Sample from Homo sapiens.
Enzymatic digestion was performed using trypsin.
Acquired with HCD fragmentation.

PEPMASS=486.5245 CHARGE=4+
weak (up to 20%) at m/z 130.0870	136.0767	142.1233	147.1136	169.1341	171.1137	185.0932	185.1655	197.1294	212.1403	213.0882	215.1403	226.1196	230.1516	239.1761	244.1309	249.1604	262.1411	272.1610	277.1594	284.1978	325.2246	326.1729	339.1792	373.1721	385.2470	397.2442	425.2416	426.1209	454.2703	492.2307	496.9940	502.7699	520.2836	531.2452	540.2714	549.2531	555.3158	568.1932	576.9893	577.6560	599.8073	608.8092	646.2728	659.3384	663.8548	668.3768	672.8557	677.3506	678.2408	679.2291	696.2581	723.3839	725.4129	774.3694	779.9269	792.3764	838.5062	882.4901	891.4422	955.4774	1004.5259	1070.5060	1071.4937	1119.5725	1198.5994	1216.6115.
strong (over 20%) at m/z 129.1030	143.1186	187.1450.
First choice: TIGILTKPDLVDKGTEDK
Posterior probability: 99%
Mass error: +3.4 ppm | Protein match: Interferon-induced GTP-binding protein Mx1 (MX1, P20591) | Protein positions: 242-259 | Organism: Homo sapiens | Neutral mass: 1942.069 Da | Order taken from the database: T1-I2, T15-E16
Identified fragments: a_2 (187.1450), y_1-H2O (129.1030), internal-IG-CO (143.1186), y_11 (1216.6115), y_5 (549.2531), y_11²⁺ (608.8092), b_2 (215.1403), y_7 (792.3764), y_2 (262.1411), y_6 (677.3506), internal-TK (230.1516), internal-IG (171.1137), internal-PD (213.0882), y_1 (147.1136), y_14²⁺ (779.9269), internal-PDL (326.1729), y_1-NH3 (130.0870), y_5-H2O (531.2452), y_11-H2O (1198.5994), internal-IGI (284.1978), b_4 (385.2470), y_9 (1004.5259), y_8 (891.4422), b_3 (272.1610), y_12²⁺ (672.8557), y_9²⁺ (502.7699), internal-PDLVD (540.2714), y_6-H2O (659.3384), internal-PDLV (425.2416), y_14³⁺ (520.2836), y_13²⁺ (723.3839), internal-TK-H2O (212.1403), y_6²⁺ (339.1792), y_2-H2O (244.1309), y_4 (492.2307), y_16³⁺ (576.9893), y_11-H2O²⁺ (599.8073), internal-KPDL (454.2703), y_3-H2O (373.1721), y_12-H2O²⁺ (663.8548), y_7-H2O (774.3694), internal-PD-CO (185.0932), b_2-H2O (197.1294), y_10 (1119.5725)